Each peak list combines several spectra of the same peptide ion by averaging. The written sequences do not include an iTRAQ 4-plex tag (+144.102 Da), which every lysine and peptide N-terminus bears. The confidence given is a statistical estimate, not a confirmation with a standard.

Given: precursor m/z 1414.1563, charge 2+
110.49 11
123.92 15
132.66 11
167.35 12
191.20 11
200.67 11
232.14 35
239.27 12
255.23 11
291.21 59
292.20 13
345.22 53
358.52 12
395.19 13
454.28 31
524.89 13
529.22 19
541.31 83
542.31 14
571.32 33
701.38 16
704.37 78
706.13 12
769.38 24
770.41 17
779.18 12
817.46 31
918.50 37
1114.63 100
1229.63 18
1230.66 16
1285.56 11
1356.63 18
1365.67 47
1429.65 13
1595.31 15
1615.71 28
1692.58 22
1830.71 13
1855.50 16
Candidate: SLPEES(ph)GEETDTVDPVTLYSYK (confidence 80%); alternatively SLPEESGEET(ph)DTVDPVTLYSYK (confidence 10%); alternatively SLPEESGEETDT(ph)VDPVTLYSYK (confidence 5%)
From protein: Inter-alpha-trypsin inhibitor heavy chain H2 (Itih2, Q61703)
Taxon: Mus musculus
Peaks accounted for (top candidate): 291.21: y1; 454.28: y2; 541.31: y3; 704.37: y4; 817.46: y5; 918.50: y6; 1114.63: y8; 232.14: b1; 345.22: b2; 571.32: b4; 769.38: b6-98; 1615.71: b14-98; 542.31: y3+i

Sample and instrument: Species of origin: Mus musculus. Method used for fragmentation: HCD.